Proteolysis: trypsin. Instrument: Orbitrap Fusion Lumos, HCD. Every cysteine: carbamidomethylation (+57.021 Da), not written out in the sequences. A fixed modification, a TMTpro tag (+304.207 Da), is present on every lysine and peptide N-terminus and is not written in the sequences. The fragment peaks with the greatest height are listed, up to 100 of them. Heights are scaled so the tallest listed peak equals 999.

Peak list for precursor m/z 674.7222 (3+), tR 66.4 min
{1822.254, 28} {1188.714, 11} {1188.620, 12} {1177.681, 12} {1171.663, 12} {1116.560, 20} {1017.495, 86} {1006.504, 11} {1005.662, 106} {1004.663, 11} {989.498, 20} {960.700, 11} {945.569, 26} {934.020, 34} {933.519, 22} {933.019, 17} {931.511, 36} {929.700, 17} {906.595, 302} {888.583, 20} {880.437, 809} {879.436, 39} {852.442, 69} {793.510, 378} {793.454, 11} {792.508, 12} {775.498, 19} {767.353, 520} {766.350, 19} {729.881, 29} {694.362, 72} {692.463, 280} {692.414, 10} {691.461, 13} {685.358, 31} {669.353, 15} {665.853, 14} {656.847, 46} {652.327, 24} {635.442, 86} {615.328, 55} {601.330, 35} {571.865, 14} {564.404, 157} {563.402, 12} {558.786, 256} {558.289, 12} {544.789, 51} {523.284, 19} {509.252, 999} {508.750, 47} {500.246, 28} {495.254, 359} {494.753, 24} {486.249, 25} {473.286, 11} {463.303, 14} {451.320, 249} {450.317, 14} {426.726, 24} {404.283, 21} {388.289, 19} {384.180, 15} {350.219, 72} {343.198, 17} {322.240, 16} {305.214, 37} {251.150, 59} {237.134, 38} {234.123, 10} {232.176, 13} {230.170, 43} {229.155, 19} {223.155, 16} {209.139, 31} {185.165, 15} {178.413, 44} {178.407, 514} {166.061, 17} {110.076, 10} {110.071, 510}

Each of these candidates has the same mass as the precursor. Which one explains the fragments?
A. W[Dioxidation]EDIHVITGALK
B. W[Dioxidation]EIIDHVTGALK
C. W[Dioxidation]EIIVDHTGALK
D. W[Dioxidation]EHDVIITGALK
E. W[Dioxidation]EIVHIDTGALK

W[Dioxidation]EDIHVITGALK, choice A.

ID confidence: 0.90
Marked peaks:
509.252	b5 2+
880.437	b4
767.353	b3
110.071	H immonium
793.510	y5
906.595	y6
692.463	y4
558.786	b6 2+
451.320	y1
564.404	y2
1005.662	y7
635.442	y3
1017.495	b5
694.362	b9 2+
350.219	internal IHV
852.442	a4
251.150	internal IH
615.328	b7 2+
656.847	b8-H2O 2+
237.134	internal HV
305.214	whole tag
685.358	b9-H2O 2+
209.139	internal HV-CO
729.881	b10 2+
500.246	b5-H2O 2+
652.327	b2
989.498	a5
1116.560	b6
888.583	y6-H2O
523.284	b1
775.498	y5-H2O
343.198	internal ITGA
223.155	internal IH-CO
571.865	y8 2+
463.303	internal IHVI
665.853	b8 2+